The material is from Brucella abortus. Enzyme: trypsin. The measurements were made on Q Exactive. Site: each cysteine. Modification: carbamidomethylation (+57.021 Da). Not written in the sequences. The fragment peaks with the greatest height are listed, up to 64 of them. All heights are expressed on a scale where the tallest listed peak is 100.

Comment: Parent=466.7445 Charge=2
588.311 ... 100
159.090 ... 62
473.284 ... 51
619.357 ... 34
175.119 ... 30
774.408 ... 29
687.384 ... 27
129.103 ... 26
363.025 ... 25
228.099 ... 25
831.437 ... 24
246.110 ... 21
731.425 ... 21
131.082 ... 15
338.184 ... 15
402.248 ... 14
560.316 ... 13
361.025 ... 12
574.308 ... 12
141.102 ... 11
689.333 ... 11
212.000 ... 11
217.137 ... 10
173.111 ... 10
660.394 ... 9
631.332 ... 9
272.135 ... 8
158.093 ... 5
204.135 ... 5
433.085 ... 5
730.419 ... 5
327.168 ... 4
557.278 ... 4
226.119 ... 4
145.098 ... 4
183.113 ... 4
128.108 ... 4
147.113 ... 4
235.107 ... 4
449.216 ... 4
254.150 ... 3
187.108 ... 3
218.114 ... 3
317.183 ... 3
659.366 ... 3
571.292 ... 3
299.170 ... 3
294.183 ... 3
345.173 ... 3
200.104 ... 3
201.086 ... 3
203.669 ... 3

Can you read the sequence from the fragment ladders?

With a charge of 2+, the precursor at m/z 466.7445 amounts to 931.474 Da as a neutral molecule.

y-ion ladder, read starting at the C-terminus, from H2O plus a proton (19.018):
y1 175.119: +156.101 = R
y3 402.248: +227.129 = a gap, perhaps A + R, or L/I + N, or Q + V
y4 473.284: +71.036 = A
y5 588.311: +115.027 = D
y6 687.384: +99.073 = V
y7 774.408: +87.024 = S
y8 831.437: +57.029 = G
Mass difference, last y ion to MH+: 101.04 = T

Here is the b series, read from the N-terminus and starting from a proton (1.007):
b? 246.110: +245.103 = a gap, perhaps M + N
b? 345.173: +99.063 = V

The steps fix TGSVDA<227.129>R, where a mass stands for residues that they leave open.

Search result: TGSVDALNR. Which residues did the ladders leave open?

227.129 = LN (calculated 227.127)
The peptide's calculated mass is 931.472 Da.

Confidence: near certain
Identified fragments:
mz,ion
175.119,y1+
402.248,y3+
473.284,y4+
588.311,y5+
687.384,y6+
774.408,y7+
831.437,y8+
246.110,b3+
345.173,b4+
158.093,y1-NH3+
272.135,y2-NH3+
571.292,y5-NH3+
228.099,b3-H2O+
327.168,b4-H2O+
131.082,a2+
218.114,a3+
317.183,a4+
187.108,int SV
299.170,int ALN